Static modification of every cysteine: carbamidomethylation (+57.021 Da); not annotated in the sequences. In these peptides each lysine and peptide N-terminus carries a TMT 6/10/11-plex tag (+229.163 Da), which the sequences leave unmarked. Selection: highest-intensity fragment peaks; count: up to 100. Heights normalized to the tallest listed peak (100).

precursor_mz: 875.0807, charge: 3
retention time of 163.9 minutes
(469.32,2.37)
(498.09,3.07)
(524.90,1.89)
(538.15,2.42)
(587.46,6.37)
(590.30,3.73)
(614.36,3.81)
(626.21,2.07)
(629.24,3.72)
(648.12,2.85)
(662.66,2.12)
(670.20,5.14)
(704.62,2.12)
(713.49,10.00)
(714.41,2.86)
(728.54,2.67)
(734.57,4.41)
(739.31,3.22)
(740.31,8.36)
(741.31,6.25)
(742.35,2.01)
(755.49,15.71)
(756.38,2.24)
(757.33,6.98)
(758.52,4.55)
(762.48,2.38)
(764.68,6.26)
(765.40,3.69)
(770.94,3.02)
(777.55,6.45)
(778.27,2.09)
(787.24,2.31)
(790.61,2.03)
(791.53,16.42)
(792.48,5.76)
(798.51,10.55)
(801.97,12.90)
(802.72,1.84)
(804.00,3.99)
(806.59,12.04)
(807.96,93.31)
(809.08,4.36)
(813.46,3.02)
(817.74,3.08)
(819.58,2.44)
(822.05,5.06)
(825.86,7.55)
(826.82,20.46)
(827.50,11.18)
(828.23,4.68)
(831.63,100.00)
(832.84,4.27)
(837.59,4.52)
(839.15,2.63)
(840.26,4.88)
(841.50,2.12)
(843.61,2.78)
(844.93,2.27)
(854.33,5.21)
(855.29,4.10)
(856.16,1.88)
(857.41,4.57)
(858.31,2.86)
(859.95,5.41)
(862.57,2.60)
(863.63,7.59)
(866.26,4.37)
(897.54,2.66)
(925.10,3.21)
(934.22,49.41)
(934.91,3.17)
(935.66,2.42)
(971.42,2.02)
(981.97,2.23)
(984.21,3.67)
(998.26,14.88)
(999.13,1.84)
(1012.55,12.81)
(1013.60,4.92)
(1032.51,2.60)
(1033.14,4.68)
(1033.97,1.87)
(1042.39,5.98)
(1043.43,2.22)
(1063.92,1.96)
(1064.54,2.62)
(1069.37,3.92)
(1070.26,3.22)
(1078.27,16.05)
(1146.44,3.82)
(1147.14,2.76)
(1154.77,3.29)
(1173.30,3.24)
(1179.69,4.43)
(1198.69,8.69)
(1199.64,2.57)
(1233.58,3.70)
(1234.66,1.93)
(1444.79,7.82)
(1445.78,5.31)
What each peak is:
469.32	y(4)
614.36	b(4)
629.24	y(5)
713.49	b(5) or y(12)++
739.31	y(6)-H2O
740.31	y(6)-NH3
757.33	y(6)
770.94	y(13)++
791.53	b(13)++
806.59	y(14)++
807.96	b(20)+++
826.82	b(14)++
831.63	b(21)+++
897.54	b(7)
934.22	b(16)++
971.42	y(8)
998.26	b(17)++
1012.55	b(8)
1013.60	b(8) isotope
1078.27	b(18)++
1198.69	b(10)
1199.64	b(10) isotope
1444.79	b(12)
1445.78	b(12) isotope
Possible identities:
* SPSIVLADADMDHAVDQCHEAL (prob. 0.99)
Mods: only the fixed ones | Error: -2.1 ppm | Bond coverage: 13 of 21 | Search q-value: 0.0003 | Protein match: Aldehyde dehydrogenase X, mitochondrial (Aldh1b1, Q66HF8) | Location: 292-313 | Protein's organism: Rattus norvegicus | Measured neutral mass: 2622.220 Da | Order not fixed by the main ion series: S1-I4, V5-A7, M11-D12, V15-D16, H19-E20

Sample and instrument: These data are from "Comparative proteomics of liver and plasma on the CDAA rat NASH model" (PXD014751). The material is from Rattus norvegicus. Experimental condition: strain: Han Wistar (RjHan:WI); time: 12 weeks on diet; diet: CDAA and CSAA animals mixed in one TMT plex. The proteins had been digested by trypsin. For these measurements the instrument was Orbitrap Fusion Lumos and fragmentation was done by CID. Fragments were measured at unit resolution, so match them within 0.5 m/z.